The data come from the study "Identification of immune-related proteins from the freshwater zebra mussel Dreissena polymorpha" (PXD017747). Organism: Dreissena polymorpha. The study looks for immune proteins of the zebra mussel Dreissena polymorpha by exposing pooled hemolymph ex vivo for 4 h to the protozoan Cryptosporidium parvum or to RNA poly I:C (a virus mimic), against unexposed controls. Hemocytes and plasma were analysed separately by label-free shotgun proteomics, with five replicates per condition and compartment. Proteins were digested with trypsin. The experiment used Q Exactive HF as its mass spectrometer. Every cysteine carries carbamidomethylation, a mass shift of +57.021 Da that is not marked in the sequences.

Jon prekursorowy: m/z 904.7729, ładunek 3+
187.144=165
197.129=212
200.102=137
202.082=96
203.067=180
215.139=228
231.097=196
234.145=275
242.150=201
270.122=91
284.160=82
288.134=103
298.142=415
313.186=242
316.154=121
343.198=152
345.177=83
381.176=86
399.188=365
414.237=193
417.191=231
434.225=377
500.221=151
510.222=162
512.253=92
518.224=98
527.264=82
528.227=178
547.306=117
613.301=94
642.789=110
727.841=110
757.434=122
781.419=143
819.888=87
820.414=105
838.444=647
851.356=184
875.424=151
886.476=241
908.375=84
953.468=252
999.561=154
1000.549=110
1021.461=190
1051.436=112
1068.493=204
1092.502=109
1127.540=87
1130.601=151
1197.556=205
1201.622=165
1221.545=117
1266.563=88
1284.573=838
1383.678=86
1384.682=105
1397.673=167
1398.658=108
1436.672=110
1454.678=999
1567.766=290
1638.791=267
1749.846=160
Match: DSITEWTIQAIGISEDDGPHIAESK
Assignment confidence: confident
Modifications: none; Formula: C117H182N30O44; Calculated monoisotopic mass: 2711.2926 Da; Precursor mass error: +1.6 ppm; Bond coverage: 14 of 24; Protein: NTR domain-containing protein (DPMN_172131, A0A9D4E2J1); Measured neutral mass: 2711.297 Da; Stretches of unproven order: D1-S2, T4-Q9, S14-E15, P19-H20, A22-E23, S24-K25
Annotation: 1454.678: y_14, 1284.573: y_12, 838.444: y_8, 298.142: b_3-H2O, 434.225: y_4, 399.188: b_4-H2O, 1567.766: y_15, 234.145: y_2, 1638.791: y_16, 953.468: y_9, 313.186: internal IQA, 215.139: internal IT, 197.129: internal IT-H2O, 1068.493: y_10, 242.150: internal IQ, 231.097: internal TE, 414.237: internal TIQA, 203.067: b_2, 528.227: b_5-H2O, 1397.673: y_13, 187.144: internal IT-CO, 1749.846: y_17-NH3, 343.198: internal TIQ, 875.424: y_17-NH3^2, 781.419: y_7, 200.102: internal QA, 316.154: b_3, 547.306: y_5, 727.841: y_14^2, 642.789: y_12^2, 1436.672: y_14-H2O, 288.134: internal WT, 518.224: internal TEWT, 270.122: internal WT-H2O, 1266.563: y_12-H2O, 1127.540: b_10-H2O, 345.177: y_3-H2O